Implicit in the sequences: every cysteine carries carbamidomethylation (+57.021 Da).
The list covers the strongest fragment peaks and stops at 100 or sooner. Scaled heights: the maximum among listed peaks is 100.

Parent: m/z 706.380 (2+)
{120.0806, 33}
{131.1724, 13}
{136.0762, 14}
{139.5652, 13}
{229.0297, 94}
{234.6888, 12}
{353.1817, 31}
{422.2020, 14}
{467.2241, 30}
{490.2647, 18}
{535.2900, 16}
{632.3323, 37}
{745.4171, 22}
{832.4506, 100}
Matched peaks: b3 353.1817; b4 467.2241; y6 490.2647; y8 632.3323; y9 745.4171; y10 832.4506
Assignment: (-17.03)-QLQNISLAAASGGAK - 90%
Modifications: cyclisation to pyroglutamate on the N-terminus
Intensity explained: 53%
Protein match: Cytoplasmic dynein 1 heavy chain 1 (DYNC1H1, Q14204)
Location: 4488-4502
Species: Homo sapiens
Precursor neutral mass: 1410.745 Da
Residues whose order the peaks leave open: Q1-Q3, A10-K15

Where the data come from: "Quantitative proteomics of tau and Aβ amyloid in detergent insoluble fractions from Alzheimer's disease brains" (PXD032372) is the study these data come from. In terms of species, the sample is from Homo sapiens. Recorded for this sample: material: frontal cortex; clinical group: Alzheimer's disease. For digestion, trypsin was used. The instrument in this experiment was Orbitrap Eclipse; ions were fragmented by HCD.